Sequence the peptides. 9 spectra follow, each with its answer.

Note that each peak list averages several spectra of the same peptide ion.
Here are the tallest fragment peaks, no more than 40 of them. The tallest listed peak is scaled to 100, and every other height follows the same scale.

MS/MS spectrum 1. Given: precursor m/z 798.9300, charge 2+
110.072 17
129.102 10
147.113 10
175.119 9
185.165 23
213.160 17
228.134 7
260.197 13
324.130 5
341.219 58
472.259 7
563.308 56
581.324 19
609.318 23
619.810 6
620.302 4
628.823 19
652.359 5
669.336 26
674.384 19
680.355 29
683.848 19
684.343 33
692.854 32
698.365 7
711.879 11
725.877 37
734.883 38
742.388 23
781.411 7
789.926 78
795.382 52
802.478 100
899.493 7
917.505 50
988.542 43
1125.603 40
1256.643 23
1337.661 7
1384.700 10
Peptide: IVQMHAN(deam)KREEIK
Confidence: 99%
Monoisotopic mass: 1595.8454 Da
Explained intensity: 92%
Order not fixed by the main ion series: R9-E11
Annotated peaks: 802.478 is y6 | 789.926 is precursor-H2O^2 | 341.219 is b3 | 563.308 is y9^2 | 795.382 is b7 | 917.505 is y7 | 988.542 is y8 | 1125.603 is y9 | 725.877 is b12^2 | 684.343 is y11-NH3^2 | 692.854 is y11^2 | 680.355 is b6 | 669.336 is b11^2 | 185.165 is a2 | 742.388 is y12^2 | 609.318 is b5 | 1256.643 is y10 | 581.324 is a5 | 683.848 is y11-H2O^2 | 674.384 is y5 | 628.823 is y10^2 | 213.160 is b2 | 110.072 is H immonium | 260.197 is y2 | 129.102 is y1-H2O | 1384.700 is y11 | 147.113 is y1 | 1337.661 is b11 | 472.259 is b4 | 899.493 is y7-H2O | 228.134 is VQ internal | 324.130 is HAN(deam) internal | 652.359 is a6

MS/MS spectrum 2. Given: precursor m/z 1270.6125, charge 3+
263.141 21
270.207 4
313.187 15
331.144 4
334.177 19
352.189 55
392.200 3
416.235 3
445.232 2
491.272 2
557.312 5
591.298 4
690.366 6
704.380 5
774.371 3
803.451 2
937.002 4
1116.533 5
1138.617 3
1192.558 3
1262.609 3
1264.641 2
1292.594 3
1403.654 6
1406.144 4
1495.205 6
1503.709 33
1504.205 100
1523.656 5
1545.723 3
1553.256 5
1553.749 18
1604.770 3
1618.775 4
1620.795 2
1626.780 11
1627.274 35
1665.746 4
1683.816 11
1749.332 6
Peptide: IAQMIFVPVVQAEFN(deam)LVEDFDATDRGEGGFGHSGR
Confidence: 90%
Monoisotopic mass: 3808.8155 Da
Explained intensity: 57%
Order not fixed by the main ion series: I1-Q3, P8-V9, V10-Q11, A12-E13, F14-D19, F20-D21, A22-D24, R25-E27, G28-R35
Annotated peaks: 1504.205 is y28^2 | 1627.274 is y30^2 | 1553.749 is y29^2 | 313.187 is b3 | 1683.816 is y31^2 | 1403.654 is y14 | 1749.332 is y32^2 | 1495.205 is y28-H2O^2 | 1116.533 is y11 | 704.380 is b6 | 557.312 is b5 | 331.144 is AQM internal | 1618.775 is y30-NH3^2 | 1665.746 is y16 | 1406.144 is y26^2 | 1292.594 is y24^2 | 1192.558 is y22^2 | 392.200 is MIF internal | 774.371 is y8 | 803.451 is b7 | 491.272 is MIFV internal | 1264.641 is precursor-H2O^3

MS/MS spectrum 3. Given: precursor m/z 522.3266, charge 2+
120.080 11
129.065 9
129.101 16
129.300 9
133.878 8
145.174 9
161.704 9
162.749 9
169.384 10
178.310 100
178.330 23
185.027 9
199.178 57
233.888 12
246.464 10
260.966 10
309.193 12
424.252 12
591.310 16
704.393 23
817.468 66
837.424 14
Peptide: IILLDSITR
Confidence: 90%
Monoisotopic mass: 1042.6386 Da
Explained intensity: 36%
Order not fixed by the main ion series: D5-R9
Annotated peaks: 817.468 is y7 | 199.178 is a2 | 704.393 is y6 | 591.310 is y5

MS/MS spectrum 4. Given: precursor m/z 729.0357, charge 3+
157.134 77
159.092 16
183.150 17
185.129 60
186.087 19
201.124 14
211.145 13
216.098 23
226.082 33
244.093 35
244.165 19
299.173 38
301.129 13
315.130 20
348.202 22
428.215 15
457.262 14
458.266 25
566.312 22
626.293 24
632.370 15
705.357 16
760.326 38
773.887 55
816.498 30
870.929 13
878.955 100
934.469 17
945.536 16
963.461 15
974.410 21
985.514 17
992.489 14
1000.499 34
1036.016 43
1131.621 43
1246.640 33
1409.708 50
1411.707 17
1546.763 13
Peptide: IAN(deam)EPLHYDWEALRESIK
Confidence: 99%
Monoisotopic mass: 2184.0851 Da
Explained intensity: 64%
Order not fixed by the main ion series: I1-A2, N3-E4, P5-L6, A12-L13, R14-S16, I17-K18
Annotated peaks: 878.955 is y14^2 | 157.134 is a2 | 185.129 is b2 | 773.887 is y12^2 | 1409.708 is y11 | 1131.621 is y9 | 1246.640 is y10 | 816.498 is y7 | 458.266 is y4-H2O | 626.293 is PLHYD internal | 566.312 is y9^2 | 348.202 is PLH internal | 183.150 is PL-CO internal | 934.469 is y15-H2O^2 | 945.536 is y8 | 159.092 is W immonium | 705.357 is y11^2 | 632.370 is y5 | 963.461 is b16^2 | 201.124 is SI internal | 992.489 is y16-NH3^2 | 211.145 is PL internal | 1546.763 is y12 | 301.129 is HY internal

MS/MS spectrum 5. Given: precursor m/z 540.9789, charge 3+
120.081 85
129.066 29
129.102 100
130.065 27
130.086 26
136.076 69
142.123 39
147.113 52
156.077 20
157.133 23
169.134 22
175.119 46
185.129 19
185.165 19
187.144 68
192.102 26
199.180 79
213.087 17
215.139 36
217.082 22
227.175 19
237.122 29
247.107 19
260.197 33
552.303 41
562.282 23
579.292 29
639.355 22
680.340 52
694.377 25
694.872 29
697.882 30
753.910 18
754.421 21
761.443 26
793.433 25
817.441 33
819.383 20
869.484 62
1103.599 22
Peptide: IIYKPHPDVLVGNR
Confidence: 90%
Monoisotopic mass: 1619.9148 Da
Explained intensity: 28%
Order not fixed by the main ion series: Y3-K4, P5-H6, P7-N13
Annotated peaks: 199.180 is a2 | 136.076 is Y immonium | 869.484 is y8 | 175.119 is y1 | 552.303 is y10^2 | 697.882 is y12^2 | 1103.599 is y10 | 754.421 is y13^2 | 227.175 is b2

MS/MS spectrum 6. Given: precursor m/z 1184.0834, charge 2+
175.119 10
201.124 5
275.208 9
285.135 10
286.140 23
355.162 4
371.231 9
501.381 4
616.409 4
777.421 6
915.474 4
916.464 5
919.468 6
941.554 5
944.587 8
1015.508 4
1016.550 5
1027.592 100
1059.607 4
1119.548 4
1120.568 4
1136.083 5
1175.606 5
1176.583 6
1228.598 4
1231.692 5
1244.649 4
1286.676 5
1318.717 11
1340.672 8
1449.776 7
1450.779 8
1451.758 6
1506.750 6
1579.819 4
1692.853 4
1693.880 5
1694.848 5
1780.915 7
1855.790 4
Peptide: IGDISTSN(deam)EMSTADAKEDLIKK
Confidence: 99%
Monoisotopic mass: 2366.1523 Da
Explained intensity: 29%
Order not fixed by the main ion series: I1-D3, I4-T6, N8-E9, T12-A13, A15-E17
Annotated peaks: 286.140 is b3 | 1318.717 is y12 | 275.208 is y2 | 944.587 is y8 | 1450.779 is y13+i | 1449.776 is y13 | 1780.915 is y16 | 1231.692 is y11 | 1693.880 is y15 | 1175.606 is precursor-NH3^2 | 1059.607 is y9 | 501.381 is y4 | 616.409 is y5

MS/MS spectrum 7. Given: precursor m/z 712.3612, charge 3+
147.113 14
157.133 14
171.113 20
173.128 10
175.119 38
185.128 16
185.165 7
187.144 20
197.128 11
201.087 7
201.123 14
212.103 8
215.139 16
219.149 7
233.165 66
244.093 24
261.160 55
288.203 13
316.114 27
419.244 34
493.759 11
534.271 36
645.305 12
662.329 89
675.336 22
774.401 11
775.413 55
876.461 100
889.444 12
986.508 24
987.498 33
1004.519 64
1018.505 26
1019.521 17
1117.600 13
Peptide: IFVDEAVN(deam)ELQTIQDMLR
Confidence: 99%
Monoisotopic mass: 2134.0616 Da
Explained intensity: 85%
Order not fixed by the main ion series: I1-F2, V3-A6, N8-E9
Annotated peaks: 876.461 is y7 | 662.329 is y5 | 233.165 is a2 | 1004.519 is y8 | 775.413 is y6 | 261.160 is b2 | 175.119 is y1 | 534.271 is y4 | 419.244 is y3 | 987.498 is y8-NH3 | 316.114 is DEA internal | 244.093 is QD internal | 986.508 is y8-H2O | 675.336 is b6 | 171.113 is AV internal | 187.144 is TI-CO internal | 215.139 is TI internal | 1117.600 is y9 | 288.203 is y2 | 645.305 is y5-NH3 | 197.128 is TI-H2O internal | 774.401 is b7 | 493.759 is y8-H2O^2 | 201.087 is EA internal

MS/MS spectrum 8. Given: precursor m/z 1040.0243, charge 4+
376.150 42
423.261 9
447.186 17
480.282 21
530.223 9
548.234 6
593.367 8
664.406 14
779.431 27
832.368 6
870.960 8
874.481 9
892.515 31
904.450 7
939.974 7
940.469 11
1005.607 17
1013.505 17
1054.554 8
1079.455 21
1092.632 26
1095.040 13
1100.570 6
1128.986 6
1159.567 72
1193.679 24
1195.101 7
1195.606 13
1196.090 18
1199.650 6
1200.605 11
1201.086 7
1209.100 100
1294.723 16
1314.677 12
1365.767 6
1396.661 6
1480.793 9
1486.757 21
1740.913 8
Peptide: IEVVRYNPEVDTAPHSAFYEVPYDATTSLLDALGYIK
Confidence: 99%
Monoisotopic mass: 4156.0681 Da
Explained intensity: 84%
Order not fixed by the main ion series: I1-N7, P8-E9, T12-A13, P14-S16, P22-Y23, Y35-K37
Annotated peaks: 1209.100 is b21^2 | 1159.567 is b20^2 | 376.150 is PYD internal | 892.515 is y8 | 779.431 is y7 | 1092.632 is y10 | 1193.679 is y11 | 1486.757 is b13 | 480.282 is y4 | 1005.607 is y9 | 1013.505 is b18^2 | 447.186 is PYDA internal | 1294.723 is y12 | 664.406 is y6 | 1095.040 is b19^2 | 1314.677 is b11 | 940.469 is b17^2+i | 874.481 is b7 | 1480.793 is y14 | 423.261 is y3 | 1740.913 is y16 | 870.960 is y16^2 | 593.367 is y5 | 939.974 is b17^2 | 904.450 is b16^2 | 1365.767 is y13 | 548.234 is PYDAT internal | 1100.570 is b9 | 1396.661 is b24^2 | 1199.650 is b10

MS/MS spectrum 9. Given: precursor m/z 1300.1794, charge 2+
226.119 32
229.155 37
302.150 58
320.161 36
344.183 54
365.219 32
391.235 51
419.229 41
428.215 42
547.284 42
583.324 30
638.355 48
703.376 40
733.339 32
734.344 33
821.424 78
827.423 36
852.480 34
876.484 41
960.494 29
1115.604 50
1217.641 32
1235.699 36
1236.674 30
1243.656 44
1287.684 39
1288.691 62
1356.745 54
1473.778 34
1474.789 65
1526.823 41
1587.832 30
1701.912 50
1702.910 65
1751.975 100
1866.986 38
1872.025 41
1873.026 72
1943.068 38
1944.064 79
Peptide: IDGTGNVAGLN(deam)ISVATGVLLGEWWR
Confidence: 90%
Monoisotopic mass: 2598.3442 Da
Explained intensity: 37%
Order not fixed by the main ion series: D2-V7, G9-L10, N11-I12, S13-V14, A15-T16, G17-L20, G21-E22, W23-R25
Annotated peaks: 1944.064 is y18+i | 1873.026 is y17+i | 1702.910 is y15+i | 344.183 is y2-NH3 | 1701.912 is y15 | 1115.604 is y9 | 1243.656 is y24^2 | 547.284 is y3 | 1872.025 is y17 | 1287.684 is y11 | 1943.068 is y18 | 1866.986 is b20 | 1473.778 is y13 | 733.339 is y5

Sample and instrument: The sample was obtained from Escherichia coli. Fragmented using HCD.